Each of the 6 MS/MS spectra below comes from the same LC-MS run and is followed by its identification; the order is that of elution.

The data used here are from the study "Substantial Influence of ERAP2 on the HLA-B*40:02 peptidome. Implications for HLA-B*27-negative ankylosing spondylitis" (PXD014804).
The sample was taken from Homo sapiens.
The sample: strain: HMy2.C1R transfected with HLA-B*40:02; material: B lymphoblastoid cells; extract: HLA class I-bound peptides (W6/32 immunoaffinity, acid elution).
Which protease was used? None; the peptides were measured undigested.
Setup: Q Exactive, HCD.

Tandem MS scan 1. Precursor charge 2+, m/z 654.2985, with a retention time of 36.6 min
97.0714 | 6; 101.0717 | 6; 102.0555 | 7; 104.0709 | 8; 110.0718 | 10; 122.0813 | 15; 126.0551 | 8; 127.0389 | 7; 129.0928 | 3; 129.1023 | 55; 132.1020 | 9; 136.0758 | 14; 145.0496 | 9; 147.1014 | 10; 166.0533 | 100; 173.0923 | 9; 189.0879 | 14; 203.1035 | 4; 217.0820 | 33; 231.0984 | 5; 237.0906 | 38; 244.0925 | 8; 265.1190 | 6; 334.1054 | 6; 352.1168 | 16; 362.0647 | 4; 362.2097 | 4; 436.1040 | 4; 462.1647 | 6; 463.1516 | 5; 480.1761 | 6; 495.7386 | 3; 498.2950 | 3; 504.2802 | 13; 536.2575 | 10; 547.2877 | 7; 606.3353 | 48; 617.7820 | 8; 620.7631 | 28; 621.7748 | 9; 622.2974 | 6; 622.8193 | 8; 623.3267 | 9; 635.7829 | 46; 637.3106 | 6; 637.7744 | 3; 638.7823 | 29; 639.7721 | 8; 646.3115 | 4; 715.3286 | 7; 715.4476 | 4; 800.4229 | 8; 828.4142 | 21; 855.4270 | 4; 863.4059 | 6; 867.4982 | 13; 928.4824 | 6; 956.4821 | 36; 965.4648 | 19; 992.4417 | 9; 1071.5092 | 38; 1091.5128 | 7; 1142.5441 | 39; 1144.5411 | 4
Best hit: SEVERNLQDAM(ox) (99%)
Ion assignments:
97.0714 | 6 [?]; 101.0717 | 6 [imm. Q]; 102.0555 | 7 [imm. E]; 104.0709 | 8 [?]; 110.0718 | 10 [?]; 122.0813 | 15 [?]; 126.0551 | 8 [?]; 127.0389 | 7 [?]; 129.0928 | 3 [?]; 129.1023 | 55 [?]; 132.1020 | 9 [?]; 136.0758 | 14 [?]; 145.0496 | 9 [?]; 147.1014 | 10 [?]; 166.0533 | 100 [y1]; 173.0923 | 9 [y2-CH4SO]; 189.0879 | 14 [a2]; 203.1035 | 4 [?]; 217.0820 | 33 [b2]; 231.0984 | 5 [?]; 237.0906 | 38 [y2]; 244.0925 | 8 [internal QD]; 265.1190 | 6 [?]; 334.1054 | 6 [y3-H2O]; 352.1168 | 16 [y3]; 362.0647 | 4 [?]; 362.2097 | 4 [?]; 436.1040 | 4 [?]; 462.1647 | 6 [y4-H2O]; 463.1516 | 5 [y4-NH3]; 480.1761 | 6 [y4]; 495.7386 | 3 [?]; 498.2950 | 3 [?]; 504.2802 | 13 [?]; 536.2575 | 10 [b9²⁺]; 547.2877 | 7 [?]; 606.3353 | 48 [?]; 617.7820 | 8 [?]; 620.7631 | 28 [?]; 621.7748 | 9 [?]; 622.2974 | 6 [p-CH4SO²⁺]; 622.8193 | 8 [?]; 623.3267 | 9 [?]; 635.7829 | 46 [?]; 637.3106 | 6 [?]; 637.7744 | 3 [?]; 638.7823 | 29 [?]; 639.7721 | 8 [?]; 646.3115 | 4 [?]; 715.3286 | 7 [b6]; 715.4476 | 4 [?]; 800.4229 | 8 [a7]; 828.4142 | 21 [b7]; 855.4270 | 4 [?]; 863.4059 | 6 [y7]; 867.4982 | 13 [?]; 928.4824 | 6 [a8]; 956.4821 | 36 [b8]; 965.4648 | 19 [?]; 992.4417 | 9 [y8]; 1071.5092 | 38 [b9]; 1091.5128 | 7 [y9]; 1142.5441 | 39 [b10]; 1144.5411 | 4 [?]

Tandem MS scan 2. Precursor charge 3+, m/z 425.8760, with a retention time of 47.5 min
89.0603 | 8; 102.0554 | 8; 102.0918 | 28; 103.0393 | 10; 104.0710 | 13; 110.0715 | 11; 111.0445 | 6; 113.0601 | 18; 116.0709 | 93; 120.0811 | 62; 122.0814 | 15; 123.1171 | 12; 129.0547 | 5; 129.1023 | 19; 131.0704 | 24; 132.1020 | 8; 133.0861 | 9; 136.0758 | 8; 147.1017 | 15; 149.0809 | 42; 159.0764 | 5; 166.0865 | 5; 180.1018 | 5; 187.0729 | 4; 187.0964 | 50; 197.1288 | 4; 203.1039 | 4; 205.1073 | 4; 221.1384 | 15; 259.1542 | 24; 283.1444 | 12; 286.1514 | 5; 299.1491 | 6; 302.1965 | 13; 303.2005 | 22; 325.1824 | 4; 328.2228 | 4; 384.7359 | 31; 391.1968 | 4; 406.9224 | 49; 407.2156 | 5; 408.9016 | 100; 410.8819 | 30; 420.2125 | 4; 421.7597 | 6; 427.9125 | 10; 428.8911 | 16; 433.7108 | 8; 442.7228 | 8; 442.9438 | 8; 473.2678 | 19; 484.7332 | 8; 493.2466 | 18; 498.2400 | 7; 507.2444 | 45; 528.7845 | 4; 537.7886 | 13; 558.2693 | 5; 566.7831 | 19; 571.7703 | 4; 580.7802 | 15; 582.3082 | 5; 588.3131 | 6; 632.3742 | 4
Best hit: REKHGEEFFP (90%)
Ion assignments:
89.0603 | 8 [?]; 102.0554 | 8 [imm. E]; 102.0918 | 28 [?]; 103.0393 | 10 [?]; 104.0710 | 13 [?]; 110.0715 | 11 [imm. H]; 111.0445 | 6 [?]; 113.0601 | 18 [?]; 116.0709 | 93 [y1]; 120.0811 | 62 [imm. F]; 122.0814 | 15 [?]; 123.1171 | 12 [?]; 129.0547 | 5 [?]; 129.1023 | 19 [?]; 131.0704 | 24 [?]; 132.1020 | 8 [?]; 133.0861 | 9 [?]; 136.0758 | 8 [?]; 147.1017 | 15 [?]; 149.0809 | 42 [?]; 159.0764 | 5 [?]; 166.0865 | 5 [?]; 180.1018 | 5 [?]; 187.0729 | 4 [?]; 187.0964 | 50 [?]; 197.1288 | 4 [?]; 203.1039 | 4 [?]; 205.1073 | 4 [?]; 221.1384 | 15 [?]; 259.1542 | 24 [?]; 283.1444 | 12 [?]; 286.1514 | 5 [b2]; 299.1491 | 6 [?]; 302.1965 | 13 [?]; 303.2005 | 22 [?]; 325.1824 | 4 [?]; 328.2228 | 4 [?]; 384.7359 | 31 [?]; 391.1968 | 4 [?]; 406.9224 | 49 [?]; 407.2156 | 5 [?]; 408.9016 | 100 [?]; 410.8819 | 30 [?]; 420.2125 | 4 [?]; 421.7597 | 6 [?]; 427.9125 | 10 [?]; 428.8911 | 16 [?]; 433.7108 | 8 [b7²⁺]; 442.7228 | 8 [?]; 442.9438 | 8 [?]; 473.2678 | 19 [?]; 484.7332 | 8 [?]; 493.2466 | 18 [?]; 498.2400 | 7 [b8-H2O²⁺]; 507.2444 | 45 [b8²⁺]; 528.7845 | 4 [?]; 537.7886 | 13 [?]; 558.2693 | 5 [?]; 566.7831 | 19 [?]; 571.7703 | 4 [b9-H2O²⁺]; 580.7802 | 15 [b9²⁺]; 582.3082 | 5 [?]; 588.3131 | 6 [?]; 632.3742 | 4 [?]

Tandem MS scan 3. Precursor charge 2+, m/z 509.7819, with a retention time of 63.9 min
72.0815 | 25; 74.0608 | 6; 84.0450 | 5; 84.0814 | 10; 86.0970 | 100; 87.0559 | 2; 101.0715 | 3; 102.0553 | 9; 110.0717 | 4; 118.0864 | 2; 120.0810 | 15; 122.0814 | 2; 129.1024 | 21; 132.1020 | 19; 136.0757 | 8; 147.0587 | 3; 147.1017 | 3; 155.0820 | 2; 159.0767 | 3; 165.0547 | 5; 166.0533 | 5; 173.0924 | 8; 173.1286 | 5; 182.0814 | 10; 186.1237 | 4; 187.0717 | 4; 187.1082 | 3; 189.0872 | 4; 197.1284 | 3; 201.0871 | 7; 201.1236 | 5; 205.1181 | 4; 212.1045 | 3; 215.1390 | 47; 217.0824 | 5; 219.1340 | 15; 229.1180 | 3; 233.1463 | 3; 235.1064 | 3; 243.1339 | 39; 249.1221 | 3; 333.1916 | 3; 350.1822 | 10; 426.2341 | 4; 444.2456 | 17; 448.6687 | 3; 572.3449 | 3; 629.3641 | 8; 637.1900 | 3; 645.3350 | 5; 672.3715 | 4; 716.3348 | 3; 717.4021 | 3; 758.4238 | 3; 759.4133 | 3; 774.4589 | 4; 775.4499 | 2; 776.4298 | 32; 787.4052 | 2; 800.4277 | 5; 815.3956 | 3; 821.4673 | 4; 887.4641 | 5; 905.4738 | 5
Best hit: LEFGKPNTL (99%)
Ion assignments:
72.0815 | 25 [?]; 74.0608 | 6 [imm. T]; 84.0450 | 5 [imm. E-H2O]; 84.0814 | 10 [imm. K-NH3]; 86.0970 | 100 [imm. L/I]; 87.0559 | 2 [imm. N]; 101.0715 | 3 [?]; 102.0553 | 9 [imm. E]; 110.0717 | 4 [?]; 118.0864 | 2 [?]; 120.0810 | 15 [imm. F]; 122.0814 | 2 [?]; 129.1024 | 21 [?]; 132.1020 | 19 [y1]; 136.0757 | 8 [?]; 147.0587 | 3 [?]; 147.1017 | 3 [?]; 155.0820 | 2 [?]; 159.0767 | 3 [?]; 165.0547 | 5 [?]; 166.0533 | 5 [?]; 173.0924 | 8 [?]; 173.1286 | 5 [?]; 182.0814 | 10 [?]; 186.1237 | 4 [internal GK]; 187.0717 | 4 [?]; 187.1082 | 3 [?]; 189.0872 | 4 [?]; 197.1284 | 3 [?]; 201.0871 | 7 [?]; 201.1236 | 5 [?]; 205.1181 | 4 [?]; 212.1045 | 3 [internal PN]; 215.1390 | 47 [a2]; 217.0824 | 5 [?]; 219.1340 | 15 [?]; 229.1180 | 3 [?]; 233.1463 | 3 [?]; 235.1064 | 3 [?]; 243.1339 | 39 [b2]; 249.1221 | 3 [?]; 333.1916 | 3 [internal FGK]; 350.1822 | 10 [?]; 426.2341 | 4 [y4-H2O]; 444.2456 | 17 [y4]; 448.6687 | 3 [?]; 572.3449 | 3 [y5]; 629.3641 | 8 [y6]; 637.1900 | 3 [?]; 645.3350 | 5 [?]; 672.3715 | 4 [b6]; 716.3348 | 3 [?]; 717.4021 | 3 [?]; 758.4238 | 3 [y7-H2O]; 759.4133 | 3 [?]; 774.4589 | 4 [?]; 775.4499 | 2 [?]; 776.4298 | 32 [y7]; 787.4052 | 2 [?]; 800.4277 | 5 [?]; 815.3956 | 3 [?]; 821.4673 | 4 [?]; 887.4641 | 5 [b8]; 905.4738 | 5 [y8]

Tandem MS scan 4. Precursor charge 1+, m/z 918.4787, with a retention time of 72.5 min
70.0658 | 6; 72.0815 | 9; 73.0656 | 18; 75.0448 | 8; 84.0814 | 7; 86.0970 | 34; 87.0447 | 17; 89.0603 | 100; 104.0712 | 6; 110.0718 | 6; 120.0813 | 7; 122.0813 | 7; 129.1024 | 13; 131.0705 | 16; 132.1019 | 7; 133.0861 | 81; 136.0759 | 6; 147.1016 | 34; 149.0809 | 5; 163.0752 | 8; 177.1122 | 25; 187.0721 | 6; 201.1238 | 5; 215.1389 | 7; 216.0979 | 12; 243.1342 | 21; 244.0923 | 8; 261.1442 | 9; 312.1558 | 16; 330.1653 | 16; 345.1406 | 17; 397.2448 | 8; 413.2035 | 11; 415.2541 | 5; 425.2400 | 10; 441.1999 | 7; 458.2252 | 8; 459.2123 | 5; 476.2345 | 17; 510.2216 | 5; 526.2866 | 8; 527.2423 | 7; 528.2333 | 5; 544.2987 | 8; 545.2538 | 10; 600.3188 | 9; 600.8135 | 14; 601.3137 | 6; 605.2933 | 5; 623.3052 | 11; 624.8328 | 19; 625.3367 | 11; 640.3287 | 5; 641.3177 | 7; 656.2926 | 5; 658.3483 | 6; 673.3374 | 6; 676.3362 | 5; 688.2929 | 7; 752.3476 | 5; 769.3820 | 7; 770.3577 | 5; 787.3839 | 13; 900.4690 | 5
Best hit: LESITNEL (99%)
Ion assignments:
70.0658 | 6 [?]; 72.0815 | 9 [?]; 73.0656 | 18 [?]; 75.0448 | 8 [?]; 84.0814 | 7 [?]; 86.0970 | 34 [imm. L/I]; 87.0447 | 17 [?]; 89.0603 | 100 [?]; 104.0712 | 6 [?]; 110.0718 | 6 [?]; 120.0813 | 7 [?]; 122.0813 | 7 [?]; 129.1024 | 13 [?]; 131.0705 | 16 [?]; 132.1019 | 7 [y1]; 133.0861 | 81 [?]; 136.0759 | 6 [?]; 147.1016 | 34 [?]; 149.0809 | 5 [?]; 163.0752 | 8 [?]; 177.1122 | 25 [?]; 187.0721 | 6 [?]; 201.1238 | 5 [?]; 215.1389 | 7 [a2]; 216.0979 | 12 [?]; 243.1342 | 21 [b2]; 244.0923 | 8 [?]; 261.1442 | 9 [y2]; 312.1558 | 16 [?]; 330.1653 | 16 [b3]; 345.1406 | 17 [internal TNE]; 397.2448 | 8 [?]; 413.2035 | 11 [?]; 415.2541 | 5 [?]; 425.2400 | 10 [b4-H2O]; 441.1999 | 7 [?]; 458.2252 | 8 [y4-H2O]; 459.2123 | 5 [y4-NH3]; 476.2345 | 17 [y4]; 510.2216 | 5 [?]; 526.2866 | 8 [b5-H2O]; 527.2423 | 7 [?]; 528.2333 | 5 [?]; 544.2987 | 8 [b5]; 545.2538 | 10 [?]; 600.3188 | 9 [?]; 600.8135 | 14 [?]; 601.3137 | 6 [?]; 605.2933 | 5 [?]; 623.3052 | 11 [?]; 624.8328 | 19 [?]; 625.3367 | 11 [?]; 640.3287 | 5 [b6-H2O]; 641.3177 | 7 [b6-NH3]; 656.2926 | 5 [?]; 658.3483 | 6 [b6]; 673.3374 | 6 [?]; 676.3362 | 5 [?]; 688.2929 | 7 [?]; 752.3476 | 5 [?]; 769.3820 | 7 [?]; 770.3577 | 5 [b7-NH3]; 787.3839 | 13 [b7]; 900.4690 | 5 [p-H2O]

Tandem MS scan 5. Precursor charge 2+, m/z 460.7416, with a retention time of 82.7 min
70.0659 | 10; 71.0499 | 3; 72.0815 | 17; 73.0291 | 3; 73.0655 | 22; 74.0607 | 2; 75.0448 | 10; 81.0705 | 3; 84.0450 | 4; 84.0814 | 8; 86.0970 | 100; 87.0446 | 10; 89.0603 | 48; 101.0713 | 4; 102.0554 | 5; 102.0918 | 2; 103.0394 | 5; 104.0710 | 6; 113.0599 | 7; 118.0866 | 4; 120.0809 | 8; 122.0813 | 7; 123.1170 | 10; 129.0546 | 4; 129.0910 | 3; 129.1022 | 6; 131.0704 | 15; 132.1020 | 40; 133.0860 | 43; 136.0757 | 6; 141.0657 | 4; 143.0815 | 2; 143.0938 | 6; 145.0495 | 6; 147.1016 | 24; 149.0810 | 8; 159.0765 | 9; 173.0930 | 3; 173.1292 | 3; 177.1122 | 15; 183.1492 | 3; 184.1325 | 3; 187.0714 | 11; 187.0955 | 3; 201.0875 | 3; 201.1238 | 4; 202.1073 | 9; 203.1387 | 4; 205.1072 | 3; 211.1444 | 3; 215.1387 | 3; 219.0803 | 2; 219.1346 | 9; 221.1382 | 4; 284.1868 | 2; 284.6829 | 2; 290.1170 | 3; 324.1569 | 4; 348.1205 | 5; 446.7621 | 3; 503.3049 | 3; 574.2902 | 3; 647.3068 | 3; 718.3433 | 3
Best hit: GELSLM(ox)AAL (95%)
Ion assignments:
70.0659 | 10 [?]; 71.0499 | 3 [?]; 72.0815 | 17 [?]; 73.0291 | 3 [?]; 73.0655 | 22 [?]; 74.0607 | 2 [?]; 75.0448 | 10 [?]; 81.0705 | 3 [?]; 84.0450 | 4 [imm. E-H2O]; 84.0814 | 8 [?]; 86.0970 | 100 [imm. L/I]; 87.0446 | 10 [?]; 89.0603 | 48 [?]; 101.0713 | 4 [?]; 102.0554 | 5 [imm. E]; 102.0918 | 2 [?]; 103.0394 | 5 [?]; 104.0710 | 6 [?]; 113.0599 | 7 [?]; 118.0866 | 4 [?]; 120.0809 | 8 [?]; 122.0813 | 7 [?]; 123.1170 | 10 [?]; 129.0546 | 4 [?]; 129.0910 | 3 [?]; 129.1022 | 6 [?]; 131.0704 | 15 [?]; 132.1020 | 40 [y1]; 133.0860 | 43 [?]; 136.0757 | 6 [?]; 141.0657 | 4 [?]; 143.0815 | 2 [?]; 143.0938 | 6 [?]; 145.0495 | 6 [?]; 147.1016 | 24 [?]; 149.0810 | 8 [?]; 159.0765 | 9 [a2]; 173.0930 | 3 [?]; 173.1292 | 3 [?]; 177.1122 | 15 [?]; 183.1492 | 3 [?]; 184.1325 | 3 [?]; 187.0714 | 11 [b2]; 187.0955 | 3 [?]; 201.0875 | 3 [?]; 201.1238 | 4 [?]; 202.1073 | 9 [?]; 203.1387 | 4 [y2]; 205.1072 | 3 [?]; 211.1444 | 3 [?]; 215.1387 | 3 [?]; 219.0803 | 2 [?]; 219.1346 | 9 [?]; 221.1382 | 4 [?]; 284.1868 | 2 [?]; 284.6829 | 2 [?]; 290.1170 | 3 [internal M(ox)AA]; 324.1569 | 4 [?]; 348.1205 | 5 [?]; 446.7621 | 3 [?]; 503.3049 | 3 [?]; 574.2902 | 3 [?]; 647.3068 | 3 [b6]; 718.3433 | 3 [b7]

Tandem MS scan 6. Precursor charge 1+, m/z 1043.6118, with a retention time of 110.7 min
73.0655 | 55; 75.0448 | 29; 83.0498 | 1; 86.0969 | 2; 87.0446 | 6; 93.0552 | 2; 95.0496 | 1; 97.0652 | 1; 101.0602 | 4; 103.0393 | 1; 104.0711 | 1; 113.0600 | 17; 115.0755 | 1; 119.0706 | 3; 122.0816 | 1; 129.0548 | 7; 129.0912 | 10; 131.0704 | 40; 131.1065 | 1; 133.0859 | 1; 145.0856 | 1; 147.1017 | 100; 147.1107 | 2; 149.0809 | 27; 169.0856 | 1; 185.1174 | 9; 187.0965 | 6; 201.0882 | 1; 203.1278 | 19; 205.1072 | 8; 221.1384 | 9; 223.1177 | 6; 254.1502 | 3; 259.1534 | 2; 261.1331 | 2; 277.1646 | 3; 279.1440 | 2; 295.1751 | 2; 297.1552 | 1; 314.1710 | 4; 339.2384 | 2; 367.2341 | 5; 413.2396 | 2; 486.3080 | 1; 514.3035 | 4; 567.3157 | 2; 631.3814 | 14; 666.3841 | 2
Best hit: AELVPGVLFV (90%)
Ion assignments:
73.0655 | 55 [?]; 75.0448 | 29 [?]; 83.0498 | 1 [?]; 86.0969 | 2 [imm. L/I]; 87.0446 | 6 [?]; 93.0552 | 2 [?]; 95.0496 | 1 [?]; 97.0652 | 1 [?]; 101.0602 | 4 [?]; 103.0393 | 1 [?]; 104.0711 | 1 [?]; 113.0600 | 17 [?]; 115.0755 | 1 [?]; 119.0706 | 3 [?]; 122.0816 | 1 [?]; 129.0548 | 7 [?]; 129.0912 | 10 [?]; 131.0704 | 40 [?]; 131.1065 | 1 [?]; 133.0859 | 1 [?]; 145.0856 | 1 [?]; 147.1017 | 100 [?]; 147.1107 | 2 [?]; 149.0809 | 27 [?]; 169.0856 | 1 [?]; 185.1174 | 9 [?]; 187.0965 | 6 [?]; 201.0882 | 1 [b2]; 203.1278 | 19 [?]; 205.1072 | 8 [?]; 221.1384 | 9 [?]; 223.1177 | 6 [?]; 254.1502 | 3 [?]; 259.1534 | 2 [?]; 261.1331 | 2 [?]; 277.1646 | 3 [?]; 279.1440 | 2 [?]; 295.1751 | 2 [?]; 297.1552 | 1 [?]; 314.1710 | 4 [b3]; 339.2384 | 2 [?]; 367.2341 | 5 [?]; 413.2396 | 2 [b4]; 486.3080 | 1 [?]; 514.3035 | 4 [?]; 567.3157 | 2 [b6]; 631.3814 | 14 [y6]; 666.3841 | 2 [b7]